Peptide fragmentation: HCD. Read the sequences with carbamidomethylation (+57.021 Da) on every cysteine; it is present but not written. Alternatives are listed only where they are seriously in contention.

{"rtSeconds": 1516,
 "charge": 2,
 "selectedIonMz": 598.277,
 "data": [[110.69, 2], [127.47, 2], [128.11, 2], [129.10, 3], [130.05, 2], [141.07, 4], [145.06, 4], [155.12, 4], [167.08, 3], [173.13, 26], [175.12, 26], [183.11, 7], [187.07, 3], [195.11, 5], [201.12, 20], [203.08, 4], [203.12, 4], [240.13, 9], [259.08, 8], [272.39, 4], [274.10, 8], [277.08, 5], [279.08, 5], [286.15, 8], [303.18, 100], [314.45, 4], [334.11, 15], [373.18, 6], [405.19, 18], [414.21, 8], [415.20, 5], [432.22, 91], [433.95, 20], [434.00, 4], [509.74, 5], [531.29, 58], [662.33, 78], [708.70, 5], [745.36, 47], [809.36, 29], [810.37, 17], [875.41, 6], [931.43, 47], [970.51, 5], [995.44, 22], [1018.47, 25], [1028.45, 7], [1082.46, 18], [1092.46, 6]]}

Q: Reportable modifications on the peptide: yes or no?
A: Yes, the following: oxidation on M5.

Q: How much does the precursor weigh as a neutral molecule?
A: Using (m/z − 1.00728) × 2, the mass is 1194.539 Da.

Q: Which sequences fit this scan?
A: LSGEM[Oxidation]MVEQR (near certain, 99%)

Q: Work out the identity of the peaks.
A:
int(SG)	145.06
a2	173.13
y1	175.12
b2-18	183.11
int(GE)	187.07
b2	201.12
b3-18	240.13
int(EM[Oxidation]-18)	259.08
int(SGE)	274.10
int(EM[Oxidation])	277.08
int(M[Oxidation]M)	279.08
y2-17	286.15
y2	303.18
int(GEM[Oxidation])	334.11
y6-64^2	373.18
y6^2	405.19
y3-18	414.21
y3-17	415.20
y3	432.22
y4	531.29
y5	662.33
y6-64	745.36
y6	809.36
y8-64	931.43
y8	995.44
y9-64	1018.47
y9	1082.46